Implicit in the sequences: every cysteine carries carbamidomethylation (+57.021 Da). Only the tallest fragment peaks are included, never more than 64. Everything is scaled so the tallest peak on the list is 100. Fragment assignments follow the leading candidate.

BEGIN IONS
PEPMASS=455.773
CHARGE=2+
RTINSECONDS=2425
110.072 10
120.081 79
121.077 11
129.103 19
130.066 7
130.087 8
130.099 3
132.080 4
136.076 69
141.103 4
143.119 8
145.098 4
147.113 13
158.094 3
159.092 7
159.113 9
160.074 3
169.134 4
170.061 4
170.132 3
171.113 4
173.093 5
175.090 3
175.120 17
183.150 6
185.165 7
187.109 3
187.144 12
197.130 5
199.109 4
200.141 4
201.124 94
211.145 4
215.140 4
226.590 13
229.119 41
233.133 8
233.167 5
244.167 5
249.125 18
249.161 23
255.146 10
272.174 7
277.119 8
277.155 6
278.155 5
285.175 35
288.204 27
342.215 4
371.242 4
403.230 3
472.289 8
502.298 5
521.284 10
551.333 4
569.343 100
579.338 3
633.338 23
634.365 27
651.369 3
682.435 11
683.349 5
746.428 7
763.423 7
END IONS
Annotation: 569.343 = y5 | 201.124 = a2 | 229.119 = b2 | 285.175 = y5++ | 175.120 = y1 | 255.146 = y2-NH3 | 472.289 = y4 | 272.174 = y2 | 551.333 = y5-H2O | 371.242 = y3 | 158.094 = y1-NH3
First choice: DIIPTVPR (99%)
Modified residues: none | Molecular formula: C41H71N11O12 | Share of listed intensity explained: 37% | Bonds covered: 6 of 7 | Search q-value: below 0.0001 | Neutral mass: 909.531 Da | Stretches of unproven order: D1-I2

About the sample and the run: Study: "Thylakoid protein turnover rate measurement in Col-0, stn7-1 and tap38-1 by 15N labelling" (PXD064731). Biological source: Arabidopsis thaliana. The sample: strain: Col-0; genotype: wild type; treatment: 15N metabolic labelling. Proteolysis: trypsin. The spectra come from Orbitrap Exploris 240, and fragmentation was by HCD.